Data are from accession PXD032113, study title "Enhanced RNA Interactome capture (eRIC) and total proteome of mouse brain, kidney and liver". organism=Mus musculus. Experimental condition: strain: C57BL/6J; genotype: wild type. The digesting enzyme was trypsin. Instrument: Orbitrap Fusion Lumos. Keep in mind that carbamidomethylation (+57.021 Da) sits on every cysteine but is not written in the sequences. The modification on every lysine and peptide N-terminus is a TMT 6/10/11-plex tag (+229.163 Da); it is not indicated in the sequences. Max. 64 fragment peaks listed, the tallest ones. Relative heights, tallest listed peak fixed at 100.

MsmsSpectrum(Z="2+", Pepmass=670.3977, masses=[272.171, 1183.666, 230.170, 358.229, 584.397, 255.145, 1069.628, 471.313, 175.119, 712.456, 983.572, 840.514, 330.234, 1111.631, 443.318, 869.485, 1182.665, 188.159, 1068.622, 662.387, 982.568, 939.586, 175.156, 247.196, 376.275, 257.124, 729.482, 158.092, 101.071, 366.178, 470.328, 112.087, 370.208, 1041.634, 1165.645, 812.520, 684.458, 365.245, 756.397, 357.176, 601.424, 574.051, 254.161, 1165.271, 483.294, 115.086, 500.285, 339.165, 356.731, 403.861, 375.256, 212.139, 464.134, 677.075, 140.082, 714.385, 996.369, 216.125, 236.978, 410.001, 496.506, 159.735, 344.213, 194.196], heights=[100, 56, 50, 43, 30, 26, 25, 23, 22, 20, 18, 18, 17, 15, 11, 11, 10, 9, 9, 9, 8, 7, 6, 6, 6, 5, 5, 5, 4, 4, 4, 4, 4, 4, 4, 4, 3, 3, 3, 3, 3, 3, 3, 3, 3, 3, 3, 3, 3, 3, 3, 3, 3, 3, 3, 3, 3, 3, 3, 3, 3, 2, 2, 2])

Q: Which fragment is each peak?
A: 175.119: y1+; 272.171: y2+; 500.285: y4+; 756.397: y6+; 869.485: y7+; 982.568: y8+; 358.229: b1+; 471.313: b2+; 584.397: b3+; 712.456: b4+; 840.514: b5+; 939.586: b6+; 1068.622: b7+; 158.092: y1-NH3+; 254.161: y2-H2O+; 255.145: y2-NH3+; 330.234: a1+; 443.318: a2+; 684.458: a4+; 812.520: a5+; 257.124: internal-QQ; 339.165: internal-QVE-H2O; 357.176: internal-QVE; 370.208: internal-LQQ; 483.294: internal-ILQQ; 101.071: Imm-Q; 112.087: Imm-R-NH3; 230.170: intact tag

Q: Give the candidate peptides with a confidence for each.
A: QILQQVEPR
Est. probability: 0.99

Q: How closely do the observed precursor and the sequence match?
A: The calculated m/z comes out at 670.3984, for an error of -1.0 ppm.

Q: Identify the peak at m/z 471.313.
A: The annotation at m/z 471.313 is b2+, which stands for the first 2 residues (QI), charge 1+.

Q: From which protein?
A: NFX1-type zinc finger-containing protein 1 (Znfx1, Q8R151), residues 986 to 994.

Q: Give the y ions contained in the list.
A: y1, y2, y4, y6, y7 and y8.